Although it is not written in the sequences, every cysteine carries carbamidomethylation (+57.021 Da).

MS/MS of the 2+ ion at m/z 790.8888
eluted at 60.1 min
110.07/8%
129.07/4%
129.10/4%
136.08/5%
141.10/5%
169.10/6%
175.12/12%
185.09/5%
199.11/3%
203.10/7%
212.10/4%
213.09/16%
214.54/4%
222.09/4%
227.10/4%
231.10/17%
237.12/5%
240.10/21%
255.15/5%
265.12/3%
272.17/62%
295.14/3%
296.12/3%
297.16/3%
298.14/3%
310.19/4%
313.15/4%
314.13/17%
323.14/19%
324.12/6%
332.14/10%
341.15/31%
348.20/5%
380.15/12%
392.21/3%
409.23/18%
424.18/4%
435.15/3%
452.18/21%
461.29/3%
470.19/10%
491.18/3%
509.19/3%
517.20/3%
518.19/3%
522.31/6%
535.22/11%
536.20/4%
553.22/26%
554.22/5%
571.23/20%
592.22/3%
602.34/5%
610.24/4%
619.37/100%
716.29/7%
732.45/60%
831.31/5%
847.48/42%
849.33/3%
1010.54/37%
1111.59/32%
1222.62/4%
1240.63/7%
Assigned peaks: 110.07 [Imm-H], 136.08 [Imm-Y], 175.12 [y1], 203.10 [int(TE-28)], 212.10 [a2], 213.09 [int(TE-18)], 222.09 [b2-18], 231.10 [int(TE)], 237.12 [int(TY-28)], 240.10 [b2], 255.15 [y2-17], 265.12 [int(TY)], 272.17 [y2], 313.15 [a3], 314.13 [int(TET-18)], 323.14 [b3-18], 324.12 [b3-17], 332.14 [int(TET)], 341.15 [b3], 348.20 [int(PLH)], 380.15 [int(TYD)], 392.21 [y3-17], 409.23 [y3], 452.18 [b4-18], 461.29 [int(LPLH)], 470.19 [b4], 509.19 [int(ETYD)], 522.31 [y4], 553.22 [b5-18], 571.23 [b5], 602.34 [y5-17], 619.37 [y5], 716.29 [b6-18], 732.45 [y6], 831.31 [b7-18], 847.48 [y7], 849.33 [b7], 1010.54 [y8], 1111.59 [y9], 1222.62 [y10-18], 1240.63 [y10]
Likeliest peptide: [Gln->pyro-Glu]-QQTETYDLPLHPR, 0.99
Modifications: cyclisation to pyroglutamate on the N-terminus
Theoretical neutral mass: 1579.7631 Da
Share of listed intensity explained: 88%
Cleavages seen: 11 of 12
Protein's organism: Mus musculus
Order taken from the database: Q1-Q2

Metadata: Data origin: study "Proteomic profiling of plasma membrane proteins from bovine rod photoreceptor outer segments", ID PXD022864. The study covers Bos taurus and Mus musculus. The sample: material: retina serial section; section number: 2. Digested with trypsin. Fragment spectra were generated by HCD and measured on Q Exactive HF.